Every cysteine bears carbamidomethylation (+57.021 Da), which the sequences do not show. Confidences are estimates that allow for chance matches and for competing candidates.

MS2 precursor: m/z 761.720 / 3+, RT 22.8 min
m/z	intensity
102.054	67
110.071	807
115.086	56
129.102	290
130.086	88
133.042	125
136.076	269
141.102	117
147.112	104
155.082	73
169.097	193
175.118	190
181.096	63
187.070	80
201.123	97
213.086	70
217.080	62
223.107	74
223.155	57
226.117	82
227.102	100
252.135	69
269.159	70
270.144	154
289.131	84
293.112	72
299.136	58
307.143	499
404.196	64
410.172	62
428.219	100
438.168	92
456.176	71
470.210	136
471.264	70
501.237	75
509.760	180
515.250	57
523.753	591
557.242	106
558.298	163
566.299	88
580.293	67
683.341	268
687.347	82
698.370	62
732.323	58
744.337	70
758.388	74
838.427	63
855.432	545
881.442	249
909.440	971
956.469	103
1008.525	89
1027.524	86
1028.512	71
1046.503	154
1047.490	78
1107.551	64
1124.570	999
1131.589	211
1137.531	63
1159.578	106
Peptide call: RPASPSSPEHLPATPAESPAQR - 0.99
Modifications: none
Elemental formula: C97H155N31O33
Intensity explained: 64%
Backbone bonds with an ion: 12 of 21
Measured neutral mass: 2282.138 Da
Order taken from the database: R1-S7, P8-E9, P19-Q21
Peaks accounted for:
- 102.054: imm E
- 110.071: imm H
- 141.102: int(PA-CO)
- 169.097: int(PA)
- 175.118: y1
- 217.080: int(ES)
- 227.102: int(PE)
- 252.135: int(PAT-H2O)
- 270.144: int(PAT)
- 428.219: y8++
- 471.264: y4
- 515.250: b10-NH3++
- 523.753: b10++
- 558.298: y5
- 580.293: b11++
- 683.341: b7
- 687.347: y6
- 758.388: y7
- 855.432: y8
- 881.442: a9
- 909.440: b9
- 956.469: y9
- 1027.524: y10
- 1046.503: b10
- 1107.551: y11-NH3
- 1124.570: y11
- 1131.589: a11
- 1159.578: b11

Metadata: Sample details: run type: standard. Fragmentation: HCD. The peptides are synthetic standards.